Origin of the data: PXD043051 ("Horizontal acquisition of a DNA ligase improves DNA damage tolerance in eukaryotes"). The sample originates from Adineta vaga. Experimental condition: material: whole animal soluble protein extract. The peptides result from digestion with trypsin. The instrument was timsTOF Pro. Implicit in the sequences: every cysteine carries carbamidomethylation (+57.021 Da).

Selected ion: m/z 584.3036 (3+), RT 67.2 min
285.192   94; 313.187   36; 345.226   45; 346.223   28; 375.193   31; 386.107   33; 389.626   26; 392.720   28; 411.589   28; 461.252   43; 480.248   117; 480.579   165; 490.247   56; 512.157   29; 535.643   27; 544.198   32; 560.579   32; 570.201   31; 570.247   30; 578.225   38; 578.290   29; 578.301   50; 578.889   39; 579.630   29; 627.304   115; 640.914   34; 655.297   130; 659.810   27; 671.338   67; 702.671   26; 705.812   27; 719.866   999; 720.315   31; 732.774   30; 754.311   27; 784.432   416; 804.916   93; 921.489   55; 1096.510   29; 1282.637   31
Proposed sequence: AAGIPWSFHPQVDIGR (confidence 90%)
Mods: none; Theoretical neutral mass: 1749.8951 Da; Mass error: -3.5 ppm; Bond coverage: 7 of 15; Measured neutral mass: 1749.889 Da; Order not fixed by the main ion series: G3-I4, S7-F8, P10-D13, I14-R16
Peak identities: 345.226 is y(3) | 784.432 is y(7) | 392.720 is y(7) 2+ | 921.489 is y(8) | 461.252 is y(8) 2+ | 578.301 is y(10) 2+ | 671.338 is y(11) 2+ | 719.866 is y(12) 2+ | 804.916 is y(14) 2+ | 313.187 is b(4) | 285.192 is a(4) | 655.297 is internal PWSFH